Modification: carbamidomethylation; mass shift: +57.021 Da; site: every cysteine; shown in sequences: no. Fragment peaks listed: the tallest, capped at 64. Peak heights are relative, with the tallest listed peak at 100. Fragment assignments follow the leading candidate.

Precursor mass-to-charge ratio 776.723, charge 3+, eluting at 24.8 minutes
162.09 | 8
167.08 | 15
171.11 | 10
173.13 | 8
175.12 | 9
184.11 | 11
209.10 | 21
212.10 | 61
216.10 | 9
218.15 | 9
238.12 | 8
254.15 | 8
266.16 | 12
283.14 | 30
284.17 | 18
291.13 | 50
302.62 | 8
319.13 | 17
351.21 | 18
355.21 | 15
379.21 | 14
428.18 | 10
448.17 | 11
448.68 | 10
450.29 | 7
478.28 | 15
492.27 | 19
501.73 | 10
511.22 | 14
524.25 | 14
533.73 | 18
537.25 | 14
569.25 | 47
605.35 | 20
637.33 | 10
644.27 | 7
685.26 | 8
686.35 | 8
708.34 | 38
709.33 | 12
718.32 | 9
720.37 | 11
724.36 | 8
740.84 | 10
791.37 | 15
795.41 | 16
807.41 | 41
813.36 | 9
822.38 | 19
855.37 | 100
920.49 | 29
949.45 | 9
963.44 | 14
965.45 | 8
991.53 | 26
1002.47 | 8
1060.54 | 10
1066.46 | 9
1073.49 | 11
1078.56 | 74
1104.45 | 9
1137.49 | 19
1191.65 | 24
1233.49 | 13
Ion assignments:
mz,ion
284.17,y2 +HK
355.21,y3 +A
492.27,y4 +H
605.35,y5 +L
720.37,y6 +D
807.41,y7 +S
920.49,y8 +L
991.53,y9 +A
1078.56,y10 +S
1191.65,y11 +L
171.11,b2 +AV
379.21,b4 +AH
478.28,b5 +V
708.34,b7 +DD
855.37,b8 +M[Oxidation]
428.18,b8++
1066.46,b10 +PN
533.73,b10++
1137.49,b11 +A
569.25,b11++
266.16,y2-H2O
1060.54,y10-H2O
791.37,b8-CH4SO
1002.47,b10-CH4SO
351.21,a4
184.11,internal PN-CO
209.10,internal AH
212.10,internal PN
283.14,internal PNA
Rank 1: AVAHVDDM[Oxidation]PNALSALSDLHAHK
Match probability: 0.99
Runners-up: n/a
Formula: C99H158N30O33S | Calculated mass: 2327.1328 Da | Intensity explained: 64% | Bond coverage: 16 of 21 | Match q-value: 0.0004 | Cleavage: one end was not made by the enzyme | Stretches of unproven order: A1-V2, A3-H4, P9-N10, H21-K22

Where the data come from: Protease used: trypsin. Data were collected with HCD fragmentation on Q Exactive HF.